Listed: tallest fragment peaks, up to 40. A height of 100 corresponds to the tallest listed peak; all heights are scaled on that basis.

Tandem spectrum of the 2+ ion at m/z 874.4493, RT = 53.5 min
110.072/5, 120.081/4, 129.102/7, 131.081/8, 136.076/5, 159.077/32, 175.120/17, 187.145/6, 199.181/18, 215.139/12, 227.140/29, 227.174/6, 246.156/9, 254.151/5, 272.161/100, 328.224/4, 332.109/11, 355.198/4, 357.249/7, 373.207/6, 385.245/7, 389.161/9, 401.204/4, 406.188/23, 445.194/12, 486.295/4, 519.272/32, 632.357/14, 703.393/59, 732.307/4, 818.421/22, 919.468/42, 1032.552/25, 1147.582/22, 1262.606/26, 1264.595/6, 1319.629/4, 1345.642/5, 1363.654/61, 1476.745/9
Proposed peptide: SALITDDLTDAIIC[Carbamidomethyl]AR (99%)
Chemical formula: C73H126N20O27S
Cleavages seen: 14 of 15
Taxon: Homo sapiens
Matched peaks: a2 = 131.081; b2 = 159.077; y1 = 175.120; internal-IT-CO = 187.145; internal-LI-CO = 199.181; internal-IT = 215.139; internal-LI = 227.174; y2 = 246.156; b3-H2O = 254.151; b3 = 272.161; internal-LIT = 328.224; internal-TDD = 332.109; a4 = 357.249; b4 = 385.245; y3-NH3 = 389.161; internal-LTDA = 401.204; y3 = 406.188; internal-ITDD = 445.194; b5 = 486.295; y4 = 519.272; y5 = 632.357; y6 = 703.393; y7 = 818.421; y8 = 919.468; y9 = 1032.552; y10 = 1147.582; y11 = 1262.606; y12-H2O = 1345.642; y12 = 1363.654; y13 = 1476.745

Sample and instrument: Taxon: Homo sapiens. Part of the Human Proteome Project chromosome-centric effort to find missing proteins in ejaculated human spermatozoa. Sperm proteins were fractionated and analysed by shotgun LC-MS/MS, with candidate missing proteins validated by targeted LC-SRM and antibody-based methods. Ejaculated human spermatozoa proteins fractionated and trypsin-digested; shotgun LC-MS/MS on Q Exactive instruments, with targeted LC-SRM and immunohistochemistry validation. The sample: material: ejaculated spermatozoa. MS2 fragmentation method: HCD.